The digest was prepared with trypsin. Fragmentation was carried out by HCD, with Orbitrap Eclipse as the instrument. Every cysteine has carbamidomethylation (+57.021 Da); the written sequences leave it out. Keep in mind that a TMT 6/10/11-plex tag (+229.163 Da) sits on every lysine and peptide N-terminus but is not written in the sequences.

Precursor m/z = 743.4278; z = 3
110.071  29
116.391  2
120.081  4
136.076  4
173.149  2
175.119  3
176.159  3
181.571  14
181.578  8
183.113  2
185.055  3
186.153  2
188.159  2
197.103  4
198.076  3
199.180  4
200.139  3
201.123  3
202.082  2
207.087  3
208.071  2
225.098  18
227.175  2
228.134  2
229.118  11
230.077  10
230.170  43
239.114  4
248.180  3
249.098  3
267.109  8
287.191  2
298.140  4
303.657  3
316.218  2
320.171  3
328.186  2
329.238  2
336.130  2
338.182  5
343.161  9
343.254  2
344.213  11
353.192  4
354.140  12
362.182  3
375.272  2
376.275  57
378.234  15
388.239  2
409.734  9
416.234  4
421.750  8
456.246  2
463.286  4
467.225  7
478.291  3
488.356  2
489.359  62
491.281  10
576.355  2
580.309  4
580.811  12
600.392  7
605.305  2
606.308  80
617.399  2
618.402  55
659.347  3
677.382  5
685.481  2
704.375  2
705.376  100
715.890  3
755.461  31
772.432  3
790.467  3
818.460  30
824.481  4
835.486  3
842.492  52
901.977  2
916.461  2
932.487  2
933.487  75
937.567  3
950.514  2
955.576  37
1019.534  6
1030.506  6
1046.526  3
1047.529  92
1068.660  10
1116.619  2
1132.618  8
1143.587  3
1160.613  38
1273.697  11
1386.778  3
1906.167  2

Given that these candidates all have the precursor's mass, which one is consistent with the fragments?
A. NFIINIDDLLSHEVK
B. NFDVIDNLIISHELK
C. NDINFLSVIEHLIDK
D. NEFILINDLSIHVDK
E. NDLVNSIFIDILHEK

B: NFDVIDNLIISHELK.

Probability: 99%
Identified fragments:
- imm H, 110.07
- imm F, 120.08
- internal IS-H2O, 183.11
- internal SH-CO, 197.10
- internal LI-CO, 199.18
- internal NL-CO, 200.14
- internal IS, 201.12
- internal DN-CO, 202.08
- internal SH-H2O, 207.09
- internal SH, 225.10
- internal LI, 227.18
- internal NL, 228.13
- internal ID, 229.12
- internal DN, 230.08
- intact tag, 230.17
- internal HE-CO, 239.11
- internal HE-H2O, 249.10
- internal HE, 267.11
- a1, 316.22
- internal ISH-H2O, 320.17
- internal DVI, 328.19
- internal SHE-H2O, 336.13
- internal ISH, 338.18
- internal IDN, 343.16
- b1, 344.21
- internal SHE, 354.14
- y1, 376.28
- y4^2+, 378.23
- y5^2+, 421.75
- internal IDNL, 456.25
- a2, 463.29
- internal ISHE, 467.23
- y6^2+, 478.29
- y2, 489.36
- b2, 491.28
- y3-H2O, 600.39
- b3, 606.31
- y3, 618.40
- a4, 677.38
- b4, 705.38
- y4, 755.46
- a5, 790.47
- b5, 818.46
- y5-H2O, 824.48
- y5, 842.49
- b6-NH3, 916.46
- b6, 933.49
- y6-H2O, 937.57
- y6, 955.58
- a7, 1019.53
- b7-NH3, 1030.51
- b7, 1047.53
- y7, 1068.66
- a8, 1132.62
- b8-NH3, 1143.59
- b8, 1160.61
- b9, 1273.70
- b10, 1386.78